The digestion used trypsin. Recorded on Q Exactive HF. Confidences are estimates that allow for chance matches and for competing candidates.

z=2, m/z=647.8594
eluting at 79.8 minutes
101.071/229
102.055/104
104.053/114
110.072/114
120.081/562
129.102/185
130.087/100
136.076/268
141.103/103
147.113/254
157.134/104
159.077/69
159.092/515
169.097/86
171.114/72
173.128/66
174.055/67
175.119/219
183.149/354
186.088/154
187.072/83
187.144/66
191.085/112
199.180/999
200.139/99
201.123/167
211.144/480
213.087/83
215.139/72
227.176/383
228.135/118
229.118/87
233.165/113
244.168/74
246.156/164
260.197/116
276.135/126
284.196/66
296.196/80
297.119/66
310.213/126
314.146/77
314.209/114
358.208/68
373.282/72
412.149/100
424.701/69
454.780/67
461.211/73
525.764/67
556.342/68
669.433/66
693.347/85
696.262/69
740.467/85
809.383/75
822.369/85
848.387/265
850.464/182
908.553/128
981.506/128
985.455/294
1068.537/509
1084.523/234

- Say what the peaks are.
    199.180 a2
  120.081 immonium F
  1068.537 y9
  227.176 b2
  147.113 y1
  101.071 immonium Q
  129.102 y1-H2O
  850.464 y7
  981.506 y8
  260.197 y2
  314.209 b3
  104.053 immonium M
  130.087 y1-NH3
  296.196 b3-H2O
  373.282 y3
  525.764 y9-H2O(2+)

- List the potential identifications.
  LLSMSDFQILK
Assignment confidence: near certain, 99%

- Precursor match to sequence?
  The calculated m/z equals 647.8574; accordingly, the error equals +3.1 ppm.

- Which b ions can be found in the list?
  b2 and b3.